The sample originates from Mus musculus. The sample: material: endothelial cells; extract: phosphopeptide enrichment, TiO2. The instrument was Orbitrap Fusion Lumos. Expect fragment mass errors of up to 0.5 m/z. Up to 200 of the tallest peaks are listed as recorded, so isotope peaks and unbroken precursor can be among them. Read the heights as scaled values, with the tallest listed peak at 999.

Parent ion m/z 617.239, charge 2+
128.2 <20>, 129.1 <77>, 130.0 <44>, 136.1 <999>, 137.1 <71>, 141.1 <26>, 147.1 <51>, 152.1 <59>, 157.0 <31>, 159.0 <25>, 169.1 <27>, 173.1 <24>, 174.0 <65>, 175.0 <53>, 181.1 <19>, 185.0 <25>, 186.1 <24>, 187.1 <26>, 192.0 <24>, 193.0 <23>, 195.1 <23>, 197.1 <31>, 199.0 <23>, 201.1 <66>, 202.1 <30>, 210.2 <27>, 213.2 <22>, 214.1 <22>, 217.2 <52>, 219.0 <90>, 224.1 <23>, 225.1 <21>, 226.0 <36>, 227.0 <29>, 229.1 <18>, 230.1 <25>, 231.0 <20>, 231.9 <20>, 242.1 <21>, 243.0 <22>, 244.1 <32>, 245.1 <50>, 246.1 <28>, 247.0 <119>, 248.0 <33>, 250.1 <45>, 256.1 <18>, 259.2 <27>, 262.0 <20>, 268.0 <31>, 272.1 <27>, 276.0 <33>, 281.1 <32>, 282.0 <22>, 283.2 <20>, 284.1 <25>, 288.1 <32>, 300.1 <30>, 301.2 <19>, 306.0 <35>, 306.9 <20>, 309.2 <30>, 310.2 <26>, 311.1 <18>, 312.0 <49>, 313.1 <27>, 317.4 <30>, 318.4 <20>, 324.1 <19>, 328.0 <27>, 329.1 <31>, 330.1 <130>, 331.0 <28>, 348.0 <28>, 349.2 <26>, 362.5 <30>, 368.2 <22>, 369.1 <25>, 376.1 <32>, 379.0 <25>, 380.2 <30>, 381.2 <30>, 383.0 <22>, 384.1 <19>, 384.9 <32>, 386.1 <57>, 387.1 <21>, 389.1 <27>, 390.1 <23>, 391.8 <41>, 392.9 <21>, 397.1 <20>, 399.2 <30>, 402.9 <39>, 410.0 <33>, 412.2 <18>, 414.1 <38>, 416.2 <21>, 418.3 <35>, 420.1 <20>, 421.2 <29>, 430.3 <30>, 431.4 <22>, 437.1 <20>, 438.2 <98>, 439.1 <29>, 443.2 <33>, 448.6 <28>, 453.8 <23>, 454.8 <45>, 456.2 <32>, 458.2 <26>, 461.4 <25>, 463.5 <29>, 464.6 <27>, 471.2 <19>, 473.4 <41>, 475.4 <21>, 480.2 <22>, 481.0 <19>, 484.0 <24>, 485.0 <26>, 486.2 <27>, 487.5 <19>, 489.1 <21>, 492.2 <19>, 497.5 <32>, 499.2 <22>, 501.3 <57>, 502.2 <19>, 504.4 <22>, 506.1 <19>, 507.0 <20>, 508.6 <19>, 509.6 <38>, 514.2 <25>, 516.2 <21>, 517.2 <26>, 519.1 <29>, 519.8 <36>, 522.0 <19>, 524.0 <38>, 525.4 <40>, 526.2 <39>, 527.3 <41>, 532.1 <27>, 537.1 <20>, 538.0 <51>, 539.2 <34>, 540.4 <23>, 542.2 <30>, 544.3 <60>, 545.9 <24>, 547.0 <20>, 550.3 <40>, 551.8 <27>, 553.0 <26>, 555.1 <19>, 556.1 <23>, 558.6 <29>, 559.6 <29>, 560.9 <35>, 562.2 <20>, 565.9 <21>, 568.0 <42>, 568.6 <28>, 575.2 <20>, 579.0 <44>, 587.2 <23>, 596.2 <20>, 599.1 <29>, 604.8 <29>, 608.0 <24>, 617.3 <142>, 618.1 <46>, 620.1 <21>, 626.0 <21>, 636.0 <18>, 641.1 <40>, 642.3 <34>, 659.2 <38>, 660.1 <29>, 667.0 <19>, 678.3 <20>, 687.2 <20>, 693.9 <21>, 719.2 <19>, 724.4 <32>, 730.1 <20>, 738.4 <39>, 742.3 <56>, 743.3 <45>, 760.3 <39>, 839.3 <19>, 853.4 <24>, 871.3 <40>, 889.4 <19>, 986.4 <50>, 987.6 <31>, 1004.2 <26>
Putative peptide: MDETDASS(ph)AVK, probability 0.70; MDETDAS(ph)SAVK, probability 0.25
Positional isomers that this scan does not fully resolve.
Protein: TAR DNA-binding protein 43 (Tardbp, Q921F2); Residues: 85-95
Peak identities (first sequence):
147.1: y1
247.0: b2
376.1: b3
544.3: y6-H3PO4
330.1: y7-H3PO4²⁺
889.4: y9-H3PO4
219.0: a2